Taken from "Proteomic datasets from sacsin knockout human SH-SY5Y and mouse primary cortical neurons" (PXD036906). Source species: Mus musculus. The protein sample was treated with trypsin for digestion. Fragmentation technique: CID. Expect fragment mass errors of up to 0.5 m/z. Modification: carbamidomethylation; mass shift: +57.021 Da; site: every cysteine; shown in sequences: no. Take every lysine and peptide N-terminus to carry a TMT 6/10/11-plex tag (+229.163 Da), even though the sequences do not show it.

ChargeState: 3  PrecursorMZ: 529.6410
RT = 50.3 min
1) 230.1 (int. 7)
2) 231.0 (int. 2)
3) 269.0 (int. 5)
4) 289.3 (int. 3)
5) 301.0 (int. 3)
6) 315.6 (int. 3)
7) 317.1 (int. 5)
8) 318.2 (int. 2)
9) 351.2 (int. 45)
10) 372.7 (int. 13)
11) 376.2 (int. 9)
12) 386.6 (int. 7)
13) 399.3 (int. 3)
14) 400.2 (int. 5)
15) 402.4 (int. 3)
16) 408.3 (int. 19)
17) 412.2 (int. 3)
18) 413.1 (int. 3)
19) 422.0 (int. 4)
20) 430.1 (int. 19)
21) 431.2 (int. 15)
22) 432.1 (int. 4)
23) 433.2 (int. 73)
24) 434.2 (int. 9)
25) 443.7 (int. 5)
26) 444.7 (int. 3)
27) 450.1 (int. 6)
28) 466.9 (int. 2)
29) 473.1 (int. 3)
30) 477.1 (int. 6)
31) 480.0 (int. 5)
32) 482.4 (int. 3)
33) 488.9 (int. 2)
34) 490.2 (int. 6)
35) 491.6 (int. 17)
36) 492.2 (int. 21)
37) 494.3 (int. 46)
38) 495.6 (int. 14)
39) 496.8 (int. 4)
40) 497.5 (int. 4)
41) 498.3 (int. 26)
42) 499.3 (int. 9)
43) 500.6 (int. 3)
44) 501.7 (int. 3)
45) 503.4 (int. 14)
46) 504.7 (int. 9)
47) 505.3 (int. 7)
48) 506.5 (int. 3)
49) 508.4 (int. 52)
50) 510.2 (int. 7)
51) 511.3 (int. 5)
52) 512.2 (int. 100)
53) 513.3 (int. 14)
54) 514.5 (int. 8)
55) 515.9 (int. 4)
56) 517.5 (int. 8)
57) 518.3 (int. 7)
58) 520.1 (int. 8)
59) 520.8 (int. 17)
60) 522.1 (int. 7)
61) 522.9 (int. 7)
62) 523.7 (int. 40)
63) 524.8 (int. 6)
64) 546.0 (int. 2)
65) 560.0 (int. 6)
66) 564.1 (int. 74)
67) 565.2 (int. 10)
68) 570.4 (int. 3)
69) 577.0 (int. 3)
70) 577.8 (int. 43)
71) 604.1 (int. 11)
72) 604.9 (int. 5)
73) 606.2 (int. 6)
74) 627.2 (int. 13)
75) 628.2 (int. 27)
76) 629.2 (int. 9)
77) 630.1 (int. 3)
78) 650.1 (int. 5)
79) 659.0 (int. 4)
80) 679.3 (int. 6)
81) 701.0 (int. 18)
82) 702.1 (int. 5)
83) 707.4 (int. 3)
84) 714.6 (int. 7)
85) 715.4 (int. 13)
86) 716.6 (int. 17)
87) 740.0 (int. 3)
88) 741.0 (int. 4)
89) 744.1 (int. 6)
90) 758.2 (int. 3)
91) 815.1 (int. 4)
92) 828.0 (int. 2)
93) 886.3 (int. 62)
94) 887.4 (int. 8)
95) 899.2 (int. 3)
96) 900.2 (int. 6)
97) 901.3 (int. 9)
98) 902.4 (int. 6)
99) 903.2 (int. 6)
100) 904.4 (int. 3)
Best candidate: TVTVNAAHMGK [0.99]
PTMs: only the fixed ones; Calculated monoisotopic mass: 1585.9016 Da; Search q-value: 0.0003; Protein: Kelch-like protein 3 (Klhl3, E0CZ16); Measured neutral mass: 1585.901 Da; Residues the ladder does not order: T1-V2, T3-N5
Assignments: b8++ (512.2), y3 (564.1), y2 (433.2), b7 (886.3), y4++ (351.2), b9++ (577.8), parent-H2O+++ (523.7), b6++ (408.3), b2 (430.1), y4 (701.0), b5++ (372.7), y3 M+1 (565.2), y1 (376.2), y2 M+1 (434.2), b7 M+1 (887.4), y4 M+1 (702.1)